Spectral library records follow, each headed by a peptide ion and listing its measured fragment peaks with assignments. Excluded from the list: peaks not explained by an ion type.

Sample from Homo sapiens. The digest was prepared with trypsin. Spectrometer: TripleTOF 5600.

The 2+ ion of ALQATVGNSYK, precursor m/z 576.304
84.047; 98 <immonium Q-NH3> / 86.098; 155 <immonium L/I> / 101.073; 255 <immonium Q> / 136.077; 39 <immonium Y> / 147.113; 65 <y1>
157.135; 431 <a2> / 185.130; 294 <b2> / 200.103; 77 <int QA> / 241.094; 44 <int GNS-H2O> / 242.153; 130 <int LQ>
259.104; 78 <int GNS> / 310.179; 131 <y2> / 313.190; 394 <b3> / 384.229; 106 <b4> / 397.217; 167 <y3>
467.271; 37 <b5-H2O> / 475.240; 439 <y9-H2O++> / 475.733; 61 <y9-NH3++> / 484.250; 122 <y9++> / 511.263; 61 <y4>
551.253; 41 <y5-NH3> / 566.339; 61 <b6-H2O> / 567.294; 71 <precursor-H2O++> / 568.276; 902 <y5> / 667.343; 456 <y6>
768.390; 811 <y7> / 821.421; 85 <y8-H2O> / 839.425; 1000 <y8> / 949.496; 46 <y9-H2O> / 950.465; 192 <y9-NH3>
967.497; 365 <y9>
Match probability: 0.99

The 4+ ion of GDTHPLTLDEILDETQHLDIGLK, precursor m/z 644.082
110.071; 544 <immonium H> / 330.164; 206 <int TLD> / 342.197; 177 <y9+++> / 411.161; 577 <b4> / 461.258; 178 <y12+++>
540.302; 494 <int PLTLD> / 545.332; 372 <y5> / 568.800; 247 <y10-NH3++> / 621.300; 341 <b6> / 634.837; 207 <y11++>
658.412; 198 <y6> / 691.372; 1000 <y12++> / 694.349; 218 <a7> / 704.333; 412 <b7-H2O> / 722.334; 247 <b7>
795.466; 259 <y7> / 835.443; 288 <b8> / 869.937; 207 <y15++> / 1079.505; 503 <b10> / 1192.563; 219 <b11>
1268.626; 218 <y11>
Match probability: 0.99

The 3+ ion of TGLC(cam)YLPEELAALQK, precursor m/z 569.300
86.096; 1000 <immonium L/I> / 136.075; 293 <immonium Y> / 356.149; 547 <int PEE> / 388.257; 393 <y3> / 432.195; 293 <b4>
459.294; 514 <y4> / 469.230; 293 <int LPEE> / 499.779; 684 <y9++> / 530.320; 296 <y5> / 577.242; 390 <b5-H2O>
643.404; 372 <y6> / 690.328; 450 <b6-H2O> / 708.350; 320 <b6> / 772.456; 643 <y7> / 901.511; 618 <y8>
934.418; 249 <b8> / 998.537; 441 <y9> / 1063.483; 876 <b9>
Match probability: 0.98